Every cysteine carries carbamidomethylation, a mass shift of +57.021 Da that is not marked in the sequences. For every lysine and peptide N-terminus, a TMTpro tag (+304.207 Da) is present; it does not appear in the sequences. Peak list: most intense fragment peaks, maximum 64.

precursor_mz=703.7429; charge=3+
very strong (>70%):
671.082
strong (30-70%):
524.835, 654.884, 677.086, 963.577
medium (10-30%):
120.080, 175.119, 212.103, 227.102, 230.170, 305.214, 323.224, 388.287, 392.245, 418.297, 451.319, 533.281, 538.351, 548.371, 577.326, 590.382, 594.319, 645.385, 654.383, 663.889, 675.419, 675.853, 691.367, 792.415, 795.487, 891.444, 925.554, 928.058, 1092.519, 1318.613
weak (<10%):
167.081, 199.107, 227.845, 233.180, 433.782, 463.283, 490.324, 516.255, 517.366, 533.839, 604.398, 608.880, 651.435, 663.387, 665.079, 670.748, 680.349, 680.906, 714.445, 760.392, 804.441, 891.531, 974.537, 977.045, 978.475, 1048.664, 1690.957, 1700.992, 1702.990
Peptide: KELS[+79.9663]PAGSISK
Probability: 99%
Could also be: nothing close
PTMs: phosphorylation on S4
Share of listed intensity explained: 32%
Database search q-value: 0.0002
From protein: Poly(A)-specific ribonuclease PARN (PARN, O95453)
Taxon: Homo sapiens
Neutral mass: 2108.207 Da
Fragment ions: {"whole tag": 305.214, "b2^2": 433.782, "y1": 451.319, "b3^2": 490.324, "b4-H3PO4^2": 524.835, "y2": 538.351, "b6-H3PO4^2": 608.880, "y3": 651.435, "precursor-H3PO4^3": 671.082, "b8-H3PO4^2": 680.906, "y5": 795.487, "y7": 963.577, "b4-H3PO4": 1048.664}
Looks chimeric with: SANNTPENSPNFPNFR (3+), giving y1 175.119, b2 463.283, y4 533.281, b3 577.326, y5 680.349, b4 691.367, b5 792.415, y7 891.444, y8 978.475, y9 1092.519, y11 1318.613

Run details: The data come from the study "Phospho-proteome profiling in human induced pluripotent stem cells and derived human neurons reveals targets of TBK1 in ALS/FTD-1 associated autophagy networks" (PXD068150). The sample is from Homo sapiens. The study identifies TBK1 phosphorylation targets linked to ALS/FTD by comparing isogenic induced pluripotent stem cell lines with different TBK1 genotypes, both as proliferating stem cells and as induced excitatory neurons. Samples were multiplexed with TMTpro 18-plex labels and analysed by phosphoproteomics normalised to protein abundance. Sample conditions: method: TMTpro 18-plex, Orbitrap HCD MS2. Enzyme used for proteolysis: trypsin. Fragmentation was done with HCD.